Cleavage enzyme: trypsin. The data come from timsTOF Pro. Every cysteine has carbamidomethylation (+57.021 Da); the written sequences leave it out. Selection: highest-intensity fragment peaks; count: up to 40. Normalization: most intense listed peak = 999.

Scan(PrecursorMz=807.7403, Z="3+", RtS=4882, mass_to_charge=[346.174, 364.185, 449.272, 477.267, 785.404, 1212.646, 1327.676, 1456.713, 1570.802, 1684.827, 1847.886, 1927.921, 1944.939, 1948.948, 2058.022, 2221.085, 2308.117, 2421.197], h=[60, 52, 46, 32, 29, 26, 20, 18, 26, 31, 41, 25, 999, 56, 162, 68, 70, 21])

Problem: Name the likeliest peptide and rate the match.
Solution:
#1 LSYIPYDIEDSVECLPVRPR [0.99]

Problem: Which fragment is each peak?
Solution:
mz,ion
1212.646,y10
1327.676,y11
1456.713,y12
785.404,y13^2
1684.827,y14
1847.886,y15
1944.939,y16
2058.022,y17
2221.085,y18
2308.117,y19
364.185,b3
477.267,b4
1927.921,y16-NH3
346.174,b3-H2O
449.272,a4
2421.197,parent